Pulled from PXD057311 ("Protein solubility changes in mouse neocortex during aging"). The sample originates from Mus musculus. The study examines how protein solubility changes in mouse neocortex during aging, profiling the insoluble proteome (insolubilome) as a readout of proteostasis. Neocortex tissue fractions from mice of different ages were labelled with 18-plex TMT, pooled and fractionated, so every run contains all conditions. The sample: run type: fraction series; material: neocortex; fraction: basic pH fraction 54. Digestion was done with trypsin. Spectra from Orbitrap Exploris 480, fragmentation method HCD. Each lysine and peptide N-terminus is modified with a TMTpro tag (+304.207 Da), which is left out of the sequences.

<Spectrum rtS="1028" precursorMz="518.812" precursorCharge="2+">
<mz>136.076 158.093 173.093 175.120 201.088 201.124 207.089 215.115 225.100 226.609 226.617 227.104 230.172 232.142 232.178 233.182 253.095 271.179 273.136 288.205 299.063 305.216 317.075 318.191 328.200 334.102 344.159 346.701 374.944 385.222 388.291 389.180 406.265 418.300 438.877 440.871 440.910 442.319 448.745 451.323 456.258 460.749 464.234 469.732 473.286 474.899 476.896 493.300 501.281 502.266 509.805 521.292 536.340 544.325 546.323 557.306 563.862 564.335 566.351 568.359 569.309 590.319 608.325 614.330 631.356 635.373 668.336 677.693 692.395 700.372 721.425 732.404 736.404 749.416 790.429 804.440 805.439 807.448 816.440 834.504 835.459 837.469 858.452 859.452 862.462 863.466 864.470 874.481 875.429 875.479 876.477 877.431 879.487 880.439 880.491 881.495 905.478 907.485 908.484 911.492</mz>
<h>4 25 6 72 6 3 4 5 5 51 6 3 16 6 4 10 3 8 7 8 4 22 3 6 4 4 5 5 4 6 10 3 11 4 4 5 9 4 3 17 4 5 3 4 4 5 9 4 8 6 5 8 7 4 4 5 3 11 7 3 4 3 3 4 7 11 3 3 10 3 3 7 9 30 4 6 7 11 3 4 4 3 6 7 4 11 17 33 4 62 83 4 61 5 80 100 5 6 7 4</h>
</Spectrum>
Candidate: TSAAGGLR
Posterior probability: 0.99
Could also be: none
Modifications: only the fixed ones | Molecular formula: C37[13C]7H78N12[15N]2O14 | Calculated mass: 1035.5997 Da | Bonds covered: 7 of 7 | Protein: Rho GTPase-activating protein 27 (Arhgap27, A2AB59) | Species: Mus musculus
Peak assignments: 175.120 is y1 | 749.416 is b6 | 158.093 is y1-NH3 | 305.216 is whole tag | 564.335 is b3 | 406.265 is b1 | 635.373 is b4 | 692.395 is b5 | 288.205 is y2 | 271.179 is y2-NH3 | 631.356 is y7 | 536.340 is a3 | 385.222 is y4-NH3 | 509.805 is parent-H2O++ | 544.325 is y6 | 473.286 is y5 | 493.300 is b2 | 328.200 is y3-NH3 | 456.258 is y5-NH3 | 546.323 is b3-H2O | 614.330 is y7-NH3 | 721.425 is a6